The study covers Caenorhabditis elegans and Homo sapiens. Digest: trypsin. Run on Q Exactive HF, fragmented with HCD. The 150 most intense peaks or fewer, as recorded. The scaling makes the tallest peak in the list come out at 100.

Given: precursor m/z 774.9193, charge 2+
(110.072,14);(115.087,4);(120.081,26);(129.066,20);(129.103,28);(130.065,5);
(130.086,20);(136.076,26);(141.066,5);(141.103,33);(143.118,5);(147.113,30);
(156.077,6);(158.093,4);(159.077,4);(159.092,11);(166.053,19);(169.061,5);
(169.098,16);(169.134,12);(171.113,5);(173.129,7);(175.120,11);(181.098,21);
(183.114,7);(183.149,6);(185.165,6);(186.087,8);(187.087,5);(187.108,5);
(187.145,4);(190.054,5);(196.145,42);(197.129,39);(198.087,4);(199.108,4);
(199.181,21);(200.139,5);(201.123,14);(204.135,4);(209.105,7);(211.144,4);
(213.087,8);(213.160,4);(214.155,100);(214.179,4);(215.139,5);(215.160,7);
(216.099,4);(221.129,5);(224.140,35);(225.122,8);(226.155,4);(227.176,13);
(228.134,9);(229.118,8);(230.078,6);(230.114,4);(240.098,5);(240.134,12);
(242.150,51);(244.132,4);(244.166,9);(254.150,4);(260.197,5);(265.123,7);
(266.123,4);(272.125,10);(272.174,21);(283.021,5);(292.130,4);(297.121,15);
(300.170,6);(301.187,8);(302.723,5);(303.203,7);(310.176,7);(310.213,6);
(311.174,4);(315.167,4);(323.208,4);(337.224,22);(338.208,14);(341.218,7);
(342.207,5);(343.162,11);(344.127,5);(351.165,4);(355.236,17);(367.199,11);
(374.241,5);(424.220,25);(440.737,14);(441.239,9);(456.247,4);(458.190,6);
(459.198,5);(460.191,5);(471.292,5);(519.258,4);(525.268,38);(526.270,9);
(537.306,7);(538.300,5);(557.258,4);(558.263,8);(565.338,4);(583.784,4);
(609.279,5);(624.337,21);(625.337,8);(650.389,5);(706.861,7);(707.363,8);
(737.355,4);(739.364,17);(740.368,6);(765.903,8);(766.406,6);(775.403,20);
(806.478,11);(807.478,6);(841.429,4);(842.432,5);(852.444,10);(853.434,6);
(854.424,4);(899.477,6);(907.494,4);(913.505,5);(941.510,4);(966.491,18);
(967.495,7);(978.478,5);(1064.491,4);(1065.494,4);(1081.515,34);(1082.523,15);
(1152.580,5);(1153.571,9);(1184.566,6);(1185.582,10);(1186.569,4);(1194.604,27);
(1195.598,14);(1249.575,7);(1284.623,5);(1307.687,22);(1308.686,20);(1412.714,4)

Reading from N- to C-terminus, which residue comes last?
Lysine, written K.

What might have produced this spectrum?
QIIIDNLDVTGGYK [confident, 99%]

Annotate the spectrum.
y1-H2O = 129.103, y1-NH3 = 130.086, imm Y = 136.076, TG-H2O internal = 141.066, y1 = 147.113, TG internal = 159.077, VT-CO internal = 173.129, VT-H2O internal = 183.114, TGG-H2O internal = 198.087, II-CO internal = 199.181, NL-CO internal = 200.139, VT internal = 201.123, a2 = 214.155, a2 isotope = 215.160, TGG internal = 216.099, b2-H2O = 224.140, b2-NH3 = 225.122, II internal = 227.176, NL internal = 228.134, ID internal = 229.118, DN internal = 230.078, b2 = 242.150, y2 = 310.176, VTGG internal = 315.167, b3-H2O = 337.224, b3-NH3 = 338.208, IDN internal = 343.162, b3 = 355.236, y3 = 367.199, y4 = 424.220, IIDN internal = 456.247, DNLD internal = 458.190, y5 = 525.268, y5 isotope = 526.270, b5-H2O = 565.338, y6 = 624.337, y6 isotope = 625.337, y7 = 739.364, y7 isotope = 740.368, y8 = 852.444, b8-H2O = 907.494, y9 = 966.491, y9 isotope = 967.495, y10-NH3 = 1064.491, y10-NH3 isotope = 1065.494, y10 = 1081.515, y10 isotope = 1082.523, y11 = 1194.604, y11 isotope = 1195.598, y12 = 1307.687, y12 isotope = 1308.686

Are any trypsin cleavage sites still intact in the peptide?
No, none.

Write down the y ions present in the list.
y1, y2, y3, y4, y5, y6, y7, y8, y9, y10, y11 and y12.

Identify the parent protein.
DnaJ homolog dnj-2 (dnj-2, Q17433, Caenorhabditis elegans), residues 201 to 214 (not unique: other genes encoding it, 1).

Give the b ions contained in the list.
b2 and b3.